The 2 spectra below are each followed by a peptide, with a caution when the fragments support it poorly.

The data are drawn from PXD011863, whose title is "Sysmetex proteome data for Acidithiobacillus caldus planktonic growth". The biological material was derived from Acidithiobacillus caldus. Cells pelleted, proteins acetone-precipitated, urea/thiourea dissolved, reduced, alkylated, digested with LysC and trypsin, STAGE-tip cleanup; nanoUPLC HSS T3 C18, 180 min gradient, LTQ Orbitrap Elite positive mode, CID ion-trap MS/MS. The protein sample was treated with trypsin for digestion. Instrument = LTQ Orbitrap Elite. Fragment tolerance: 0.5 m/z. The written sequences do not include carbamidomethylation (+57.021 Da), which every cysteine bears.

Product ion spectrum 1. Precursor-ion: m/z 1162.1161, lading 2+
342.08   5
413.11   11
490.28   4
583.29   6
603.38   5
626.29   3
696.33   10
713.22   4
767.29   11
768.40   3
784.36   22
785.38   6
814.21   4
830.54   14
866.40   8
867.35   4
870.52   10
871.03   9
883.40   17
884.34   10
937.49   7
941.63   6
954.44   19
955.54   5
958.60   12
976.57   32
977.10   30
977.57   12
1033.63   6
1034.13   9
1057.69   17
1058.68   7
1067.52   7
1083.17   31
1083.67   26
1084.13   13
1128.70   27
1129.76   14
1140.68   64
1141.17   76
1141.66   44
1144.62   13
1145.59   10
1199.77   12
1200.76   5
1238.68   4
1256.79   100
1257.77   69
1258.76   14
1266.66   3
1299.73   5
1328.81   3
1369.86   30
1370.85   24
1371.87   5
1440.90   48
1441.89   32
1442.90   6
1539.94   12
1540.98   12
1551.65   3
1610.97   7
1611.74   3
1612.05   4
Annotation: {"y5": 490.28, "y6 +L": 603.38, "y9 +GAV": 830.54, "y10 +Q": 958.60, "y11 +V": 1057.69, "y12 +A": 1128.70, "y13 +A": 1199.77, "y14 +G": 1256.79, "y15 +I": 1369.86, "y16 +A": 1440.90, "y17 +V": 1539.94, "y18 +A": 1610.97, "y19(2+) +E": 870.52, "y21(2+) +PD": 976.57, "y22(2+) +N": 1033.63, "y23(2+) +V": 1083.17, "b6": 713.22, "b7 +A": 784.36, "b8 +V": 883.40, "b9 +A": 954.44, "b10 +I": 1067.52, "b13 +GAA": 1266.66, "y10-17": 941.63, "b6-17": 696.33, "b7-17": 767.29, "b8-17": 866.40, "b9-17": 937.49, "b7-17 iso1": 768.40, "b7 iso1": 785.38, "b8-17 iso1": 867.35, "b8 iso1": 884.34, "b9 iso1": 955.54, "y11 iso1": 1058.68, "y12 iso1": 1129.76, "y13 iso1": 1200.76, "y14 iso1": 1257.77, "y15 iso1": 1370.85, "y16 iso1": 1441.89, "y17 iso1": 1540.98}
Proposed peptide: (carb)-DVNPDEAVAIGAAVQGAVLSGAKK - moderate

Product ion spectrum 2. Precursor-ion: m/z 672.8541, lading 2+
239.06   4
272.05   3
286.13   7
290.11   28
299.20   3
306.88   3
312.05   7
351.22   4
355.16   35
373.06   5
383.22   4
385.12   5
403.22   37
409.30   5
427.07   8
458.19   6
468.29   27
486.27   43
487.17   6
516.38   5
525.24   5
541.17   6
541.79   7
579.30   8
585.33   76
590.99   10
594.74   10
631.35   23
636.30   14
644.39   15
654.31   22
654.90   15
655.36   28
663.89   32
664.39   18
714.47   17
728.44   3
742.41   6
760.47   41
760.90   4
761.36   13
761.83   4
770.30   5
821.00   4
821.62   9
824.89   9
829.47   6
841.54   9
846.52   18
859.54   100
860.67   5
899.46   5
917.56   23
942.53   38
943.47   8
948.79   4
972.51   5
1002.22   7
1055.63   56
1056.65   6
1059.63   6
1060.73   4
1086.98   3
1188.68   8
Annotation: {"y2 +DR": 290.11, "y3 +I": 403.22, "y4 +L": 516.38, "y5 +D": 631.35, "y6 +E": 760.47, "y7 +V": 859.54, "y8 +L": 972.51, "y9 +S": 1059.63, "y10 +E": 1188.68, "y10(2+)": 594.74, "b2 +(carb)-LE": 286.13, "b3 +S": 373.06, "b4 +L": 486.27, "b5 +V": 585.33, "b6 +E": 714.47, "b7 +D": 829.47, "b8 +L": 942.53, "b9 +I": 1055.63, "y6-18": 742.41, "y7-18": 841.54, "b3-18": 355.16, "b4-18": 468.29, "a4": 458.19, "precursor-18(2+)": 663.89, "b4 iso1": 487.17, "y7 iso1": 860.67, "b8 iso1": 943.47, "b9 iso1": 1056.65, "y9 iso1": 1060.73}
Proposed peptide: (carb)-LESLVEDLIDR - high
Molecular formula: C57H97N15O22